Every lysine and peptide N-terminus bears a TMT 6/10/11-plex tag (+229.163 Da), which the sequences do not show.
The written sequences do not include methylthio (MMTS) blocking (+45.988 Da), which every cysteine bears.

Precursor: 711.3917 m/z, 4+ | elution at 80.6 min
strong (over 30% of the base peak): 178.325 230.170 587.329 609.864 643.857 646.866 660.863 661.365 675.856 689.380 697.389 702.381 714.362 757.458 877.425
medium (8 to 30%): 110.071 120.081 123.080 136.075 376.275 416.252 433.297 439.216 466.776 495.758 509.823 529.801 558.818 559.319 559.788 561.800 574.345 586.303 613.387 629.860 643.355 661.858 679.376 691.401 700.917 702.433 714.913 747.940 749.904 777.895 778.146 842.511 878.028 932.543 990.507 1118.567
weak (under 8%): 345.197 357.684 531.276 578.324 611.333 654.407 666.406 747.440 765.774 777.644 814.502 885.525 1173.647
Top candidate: GSPDQYLAGLLS(+79.97)LAENNKGK (confidence 99%)
PTMs: phosphorylation on S12 | Theoretical neutral mass: 2841.5246 Da | Cleavages seen: 12 of 19 | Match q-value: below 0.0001 | Organism: Mus musculus
Annotated peaks: 136.075 (immonium Y), 230.170 (cleaved tag), 376.275 (y1), 433.297 (y2), 509.823 (y5^2), 574.345 (y6^2), 586.303 (b4), 609.864 (y7^2), 666.406 (y8^2), 700.917 (y9-98^2), 714.362 (b5), 749.904 (y9^2), 757.458 (y10-98^2), 842.511 (y12-98^2), 877.425 (b6), 878.028 (y13-98^2), 990.507 (b7), 1118.567 (b9)

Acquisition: Organism of origin: Mus musculus. Experimental condition: strain: C57BL/6J; material: quadriceps muscle; extract: TiO2 phosphopeptide enrichment (acetyl-lysine flow-through); sex: male; mixed groups: young, aged, aged + Corylin, pooled reference. The protein sample was treated with trypsin for digestion. MS/MS acquired on Orbitrap Fusion Lumos.